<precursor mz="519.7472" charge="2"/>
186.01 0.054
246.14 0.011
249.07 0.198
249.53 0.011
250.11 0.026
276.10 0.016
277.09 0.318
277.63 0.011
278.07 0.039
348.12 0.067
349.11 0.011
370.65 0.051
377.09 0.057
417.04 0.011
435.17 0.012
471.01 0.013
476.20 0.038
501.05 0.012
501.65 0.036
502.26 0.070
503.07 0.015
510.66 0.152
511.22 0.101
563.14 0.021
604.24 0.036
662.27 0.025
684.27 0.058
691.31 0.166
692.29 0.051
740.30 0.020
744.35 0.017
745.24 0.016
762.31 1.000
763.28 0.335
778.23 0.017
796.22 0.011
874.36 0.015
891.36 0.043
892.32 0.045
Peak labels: {"476.20": "y(4)", "604.24": "y(5) +K", "691.31": "y(6) +S", "563.14": "b(5)", "891.36": "y(8)-H2O", "874.36": "b(8)-H2O", "510.66": "parent-H2O(2+)", "692.29": "y(6)+i"}
Best match: EMSSKQSNK [99%]
PTMs: none
Monoisotopic mass: 1037.4812 Da
Bonds covered: 3 of 8
Protein: GTPase-activating protein BEM2/IPL2 (BEM2, P39960)
Measured neutral mass: 1037.480 Da

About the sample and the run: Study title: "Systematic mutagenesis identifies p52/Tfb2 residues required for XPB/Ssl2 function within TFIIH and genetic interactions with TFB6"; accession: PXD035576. Source organism: Saccharomyces cerevisiae. Digested with trypsin. The mass spectrometer was Orbitrap Eclipse. The fragment scans are low resolution (about ±0.5 m/z).